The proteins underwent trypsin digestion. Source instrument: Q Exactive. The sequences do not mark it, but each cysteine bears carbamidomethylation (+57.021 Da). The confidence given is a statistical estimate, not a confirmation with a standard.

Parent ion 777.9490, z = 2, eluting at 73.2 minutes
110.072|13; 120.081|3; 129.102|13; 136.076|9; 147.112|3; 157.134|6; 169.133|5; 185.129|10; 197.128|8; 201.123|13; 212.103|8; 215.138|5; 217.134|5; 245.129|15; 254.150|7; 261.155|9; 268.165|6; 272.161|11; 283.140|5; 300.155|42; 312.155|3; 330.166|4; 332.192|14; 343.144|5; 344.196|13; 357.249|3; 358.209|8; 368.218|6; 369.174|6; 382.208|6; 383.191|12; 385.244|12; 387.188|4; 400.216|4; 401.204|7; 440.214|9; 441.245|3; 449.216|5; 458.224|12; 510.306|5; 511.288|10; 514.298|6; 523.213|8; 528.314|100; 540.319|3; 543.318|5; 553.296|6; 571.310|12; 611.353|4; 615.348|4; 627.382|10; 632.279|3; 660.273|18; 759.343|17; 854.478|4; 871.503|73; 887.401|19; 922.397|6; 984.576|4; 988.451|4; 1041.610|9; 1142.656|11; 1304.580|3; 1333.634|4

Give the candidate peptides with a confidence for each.
1. IADITGLPFVPVANK	0.99

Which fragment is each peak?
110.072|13 [none]; 120.081|3 [immonium F]; 129.102|13 [y1-H2O]; 136.076|9 [none]; 147.112|3 [y1]; 157.134|6 [a2]; 169.133|5 [int. VP-CO]; 185.129|10 [b2]; 197.128|8 [int. VP]; 201.123|13 [none]; 212.103|8 [none]; 215.138|5 [int. IT]; 217.134|5 [int. PF-CO]; 245.129|15 [int. PF]; 254.150|7 [none]; 261.155|9 [y2]; 268.165|6 [int. GLP]; 272.161|11 [a3]; 283.140|5 [none]; 300.155|42 [b3]; 312.155|3 [int. DIT-H2O]; 330.166|4 [int. DIT]; 332.192|14 [y3]; 343.144|5 [none]; 344.196|13 [int. PFV]; 357.249|3 [none]; 358.209|8 [int. LPF]; 368.218|6 [none]; 369.174|6 [none]; 382.208|6 [int. PVAN]; 383.191|12 [none]; 385.244|12 [int. ITGL]; 387.188|4 [int. DITG]; 400.216|4 [none]; 401.204|7 [int. ADIT]; 440.214|9 [none]; 441.245|3 [none]; 449.216|5 [none]; 458.224|12 [none]; 510.306|5 [none]; 511.288|10 [y5-NH3]; 514.298|6 [none]; 523.213|8 [none]; 528.314|100 [y5]; 540.319|3 [int. PFVPV]; 543.318|5 [none]; 553.296|6 [b6-H2O]; 571.310|12 [b6]; 611.353|4 [int. PFVPVA]; 615.348|4 [none]; 627.382|10 [y6]; 632.279|3 [none]; 660.273|18 [none]; 759.343|17 [none]; 854.478|4 [y8-NH3]; 871.503|73 [y8]; 887.401|19 [none]; 922.397|6 [none]; 984.576|4 [none]; 988.451|4 [none]; 1041.610|9 [y10]; 1142.656|11 [y11]; 1304.580|3 [none]; 1333.634|4 [none]

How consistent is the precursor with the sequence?
The expected m/z is 777.9481, making the error +1.1 ppm.